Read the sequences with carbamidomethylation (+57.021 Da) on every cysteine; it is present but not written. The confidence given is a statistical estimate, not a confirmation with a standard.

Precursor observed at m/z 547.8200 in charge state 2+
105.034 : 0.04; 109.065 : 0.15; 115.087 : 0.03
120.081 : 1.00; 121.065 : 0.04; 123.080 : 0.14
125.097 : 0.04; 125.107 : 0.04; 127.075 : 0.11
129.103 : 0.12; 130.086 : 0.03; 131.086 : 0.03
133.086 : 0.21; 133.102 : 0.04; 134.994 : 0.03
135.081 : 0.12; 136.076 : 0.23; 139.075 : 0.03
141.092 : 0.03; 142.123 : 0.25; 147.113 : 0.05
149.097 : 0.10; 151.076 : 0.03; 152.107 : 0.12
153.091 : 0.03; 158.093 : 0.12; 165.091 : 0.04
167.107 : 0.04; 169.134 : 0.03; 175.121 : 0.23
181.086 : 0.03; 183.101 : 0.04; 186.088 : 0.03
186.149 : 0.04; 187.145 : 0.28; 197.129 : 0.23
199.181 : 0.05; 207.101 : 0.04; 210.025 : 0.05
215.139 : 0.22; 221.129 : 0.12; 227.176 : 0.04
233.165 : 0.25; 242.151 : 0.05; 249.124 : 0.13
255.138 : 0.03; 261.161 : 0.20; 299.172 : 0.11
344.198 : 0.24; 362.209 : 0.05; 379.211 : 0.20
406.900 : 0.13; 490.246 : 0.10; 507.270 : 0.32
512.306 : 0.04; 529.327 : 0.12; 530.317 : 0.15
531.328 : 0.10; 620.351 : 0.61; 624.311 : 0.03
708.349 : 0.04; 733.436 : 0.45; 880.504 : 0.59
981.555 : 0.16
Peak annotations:
175.121 → y1
379.211 → y3
507.270 → y4
620.351 → y5
733.436 → y6
880.504 → y7
981.555 → y8
215.139 → b2
362.209 → b3
158.093 → y1-NH3
490.246 → y4-NH3
197.129 → b2-H2O
344.198 → b3-H2O
187.145 → a2
186.088 → int. QG
199.181 → int. LI-CO
221.129 → int. TF-CO
227.176 → int. LI
233.165 → int. FL-CO
242.151 → int. IQ
249.124 → int. TF
261.161 → int. FL
299.172 → int. IQG
120.081 → imm(F)
Likeliest peptide: LTFLIQGFR [99%]
Calculated monoisotopic mass: 1093.6284 Da | Matched intensity: 66% | Source protein: Cation channel sperm-associated protein 1 (CATSPER1, Q8NEC5) | Position in protein: 429-437 | Observed mass: 1093.625 Da | Residues whose order the peaks leave open: G7-F8

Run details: The origin of the sample is Homo sapiens. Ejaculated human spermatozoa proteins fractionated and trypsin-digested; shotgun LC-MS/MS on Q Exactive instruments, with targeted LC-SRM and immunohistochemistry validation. Experimental condition: material: ejaculated spermatozoa. Protease used: trypsin. The data were collected using HCD fragmentation.